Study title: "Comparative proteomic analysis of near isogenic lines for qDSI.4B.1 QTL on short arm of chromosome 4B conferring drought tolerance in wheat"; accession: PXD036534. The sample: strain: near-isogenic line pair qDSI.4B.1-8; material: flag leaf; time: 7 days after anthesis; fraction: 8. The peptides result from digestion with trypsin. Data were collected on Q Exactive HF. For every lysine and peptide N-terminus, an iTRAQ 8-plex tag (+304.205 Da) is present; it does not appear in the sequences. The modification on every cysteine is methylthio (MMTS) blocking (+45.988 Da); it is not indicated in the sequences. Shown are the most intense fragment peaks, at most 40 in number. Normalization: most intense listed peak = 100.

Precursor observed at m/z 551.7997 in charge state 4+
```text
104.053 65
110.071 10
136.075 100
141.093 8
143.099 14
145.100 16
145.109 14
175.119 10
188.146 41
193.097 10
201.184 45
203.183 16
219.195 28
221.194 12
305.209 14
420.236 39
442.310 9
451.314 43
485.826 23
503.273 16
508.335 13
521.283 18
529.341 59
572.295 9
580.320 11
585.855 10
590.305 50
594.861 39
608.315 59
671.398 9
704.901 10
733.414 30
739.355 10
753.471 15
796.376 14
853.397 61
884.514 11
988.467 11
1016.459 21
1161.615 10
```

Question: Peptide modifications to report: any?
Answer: Modifications to report: none.

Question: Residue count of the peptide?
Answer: 12 residues in total.

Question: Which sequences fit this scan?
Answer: DTSMGGYMSSKK - near certain

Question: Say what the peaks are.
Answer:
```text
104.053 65 [imm M]
110.071 10 [unassigned]
136.075 100 [imm Y]
141.093 8 [unassigned]
143.099 14 [unassigned]
145.100 16 [unassigned]
145.109 14 [unassigned]
175.119 10 [unassigned]
188.146 41 [unassigned]
193.097 10 [unassigned]
201.184 45 [unassigned]
203.183 16 [unassigned]
219.195 28 [unassigned]
221.194 12 [unassigned]
305.209 14 [intact tag]
420.236 39 [b1]
442.310 9 [y2++]
451.314 43 [y1]
485.826 23 [y3++]
503.273 16 [b2-H2O]
508.335 13 [unassigned]
521.283 18 [b2]
529.341 59 [y4++]
572.295 9 [unassigned]
580.320 11 [a3]
585.855 10 [y5-H2O++]
590.305 50 [b3-H2O]
594.861 39 [y5++]
608.315 59 [b3]
671.398 9 [unassigned]
704.901 10 [y7++]
733.414 30 [y8++]
739.355 10 [b4]
753.471 15 [unassigned]
796.376 14 [b5]
853.397 61 [b6]
884.514 11 [unassigned]
988.467 11 [a7]
1016.459 21 [b7]
1161.615 10 [unassigned]
```